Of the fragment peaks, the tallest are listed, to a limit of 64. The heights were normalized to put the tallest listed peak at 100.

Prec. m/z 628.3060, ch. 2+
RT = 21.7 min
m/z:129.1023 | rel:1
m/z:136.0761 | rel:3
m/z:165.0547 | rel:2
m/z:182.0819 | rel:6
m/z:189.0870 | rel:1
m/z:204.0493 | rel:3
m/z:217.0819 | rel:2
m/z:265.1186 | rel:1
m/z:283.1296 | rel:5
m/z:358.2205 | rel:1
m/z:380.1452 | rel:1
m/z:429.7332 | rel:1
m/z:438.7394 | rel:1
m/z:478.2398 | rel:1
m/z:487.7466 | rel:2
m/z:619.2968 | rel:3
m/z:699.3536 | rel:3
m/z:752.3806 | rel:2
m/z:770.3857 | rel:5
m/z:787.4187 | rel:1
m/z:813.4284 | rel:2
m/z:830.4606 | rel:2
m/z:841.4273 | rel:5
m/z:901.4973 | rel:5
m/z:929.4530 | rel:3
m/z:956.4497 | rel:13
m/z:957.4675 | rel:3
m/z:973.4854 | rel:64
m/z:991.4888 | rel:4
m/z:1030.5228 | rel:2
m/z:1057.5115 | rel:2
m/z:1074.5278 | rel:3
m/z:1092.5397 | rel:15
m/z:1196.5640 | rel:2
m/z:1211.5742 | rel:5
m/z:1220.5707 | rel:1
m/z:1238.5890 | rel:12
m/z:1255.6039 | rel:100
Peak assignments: 182.08 is y1+, 283.13 is y2+, 787.42 is b7+, 429.73 is b8++, 973.49 is b9+, 1074.53 is b10+, 265.12 is y2-H2O+, 380.15 is y3-H2O+, 699.35 is b6-NH3+, 770.39 is b7-NH3+, 841.43 is b8-NH3+, 956.45 is b9-NH3+, 478.24 is b9-H2O++, 1057.51 is b10-NH3+, 619.30 is parent-H2O++, 1255.60 is parent+, 189.09 is DT-CO internal, 217.08 is DT internal, 136.08 is immonium Y
Suggested sequence: RSRNTTAADTY
Match probability: 90%
PTMs: none
Calculated monoisotopic mass: 1254.5953 Da
Share of listed intensity explained: 76%
Bond coverage: 4 of 10
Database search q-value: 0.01
Protein: Insulin-like growth factor 1 receptor (IGF1R, P08069)
Location: 753-763
Neutral mass: 1254.597 Da
Order taken from the database: R1-A7

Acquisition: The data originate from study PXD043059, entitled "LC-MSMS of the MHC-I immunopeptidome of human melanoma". The sample was sourced from Homo sapiens. Recorded for this sample: extract: MHC class I immunoprecipitated peptides. The experiment did not involve protease digestion of the sample. Measurements were performed with orbitrap as the instrument.